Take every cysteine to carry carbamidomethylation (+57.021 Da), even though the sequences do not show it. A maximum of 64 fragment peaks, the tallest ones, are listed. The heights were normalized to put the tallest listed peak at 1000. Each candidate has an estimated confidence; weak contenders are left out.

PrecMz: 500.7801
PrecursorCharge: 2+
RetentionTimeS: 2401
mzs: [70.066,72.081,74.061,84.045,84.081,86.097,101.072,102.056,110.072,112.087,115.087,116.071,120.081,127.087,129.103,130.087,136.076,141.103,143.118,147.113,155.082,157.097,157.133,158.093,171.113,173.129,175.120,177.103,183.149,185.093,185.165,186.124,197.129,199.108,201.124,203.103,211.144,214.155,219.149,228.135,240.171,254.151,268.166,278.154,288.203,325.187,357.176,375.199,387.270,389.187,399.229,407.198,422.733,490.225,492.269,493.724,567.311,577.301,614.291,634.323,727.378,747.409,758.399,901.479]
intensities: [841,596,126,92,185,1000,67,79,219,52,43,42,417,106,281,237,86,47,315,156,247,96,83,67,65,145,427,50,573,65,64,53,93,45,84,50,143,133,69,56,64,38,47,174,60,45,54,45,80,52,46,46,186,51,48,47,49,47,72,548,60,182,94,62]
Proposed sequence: VGPIGGIEMK
Confidence: very strong
Other candidates: -
Elemental formula: C44H77N11O13S
Monoisotopic mass: 999.5423 Da
Precursor error: +3.3 ppm
Cleavages seen: 8 of 9
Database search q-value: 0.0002
Measured neutral mass: 999.546 Da
Interpreted peaks: 86.097 [imm L/I], 70.066 [imm P], 72.081 [imm V], 183.149 [internal PI-CO], 634.323 [y6], 143.118 [internal IG-CO], 129.103 [a2], 155.082 [internal GP], 130.087 [y1-NH3], 422.733 [y8²⁺], 84.081 [imm K-NH3], 747.409 [y7], 278.154 [y2], 147.113 [y1], 211.144 [internal PI], 127.087 [internal GP-CO], 157.097 [b2], 84.045 [imm E-H2O], 102.056 [imm E], 171.113 [internal IG], 901.479 [y9], 228.135 [internal IGG], 357.176 [internal GGIE], 389.187 [y3-H2O], 567.311 [internal PIGGIE], 492.269 [prec-NH3²⁺], 268.166 [internal GPI], 577.301 [y5], 407.198 [y3], 325.187 [internal GPIG], 254.151 [b3]

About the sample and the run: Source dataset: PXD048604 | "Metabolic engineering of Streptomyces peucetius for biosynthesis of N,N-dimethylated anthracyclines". Sample origin: Streptomyces peucetius subsp. caesius. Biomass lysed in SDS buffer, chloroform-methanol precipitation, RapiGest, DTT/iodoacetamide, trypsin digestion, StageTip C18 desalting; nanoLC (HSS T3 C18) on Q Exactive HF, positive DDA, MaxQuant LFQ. Proteins were proteolysed with trypsin. Mass spectrometer: Q Exactive HF. Fragmentation method: HCD.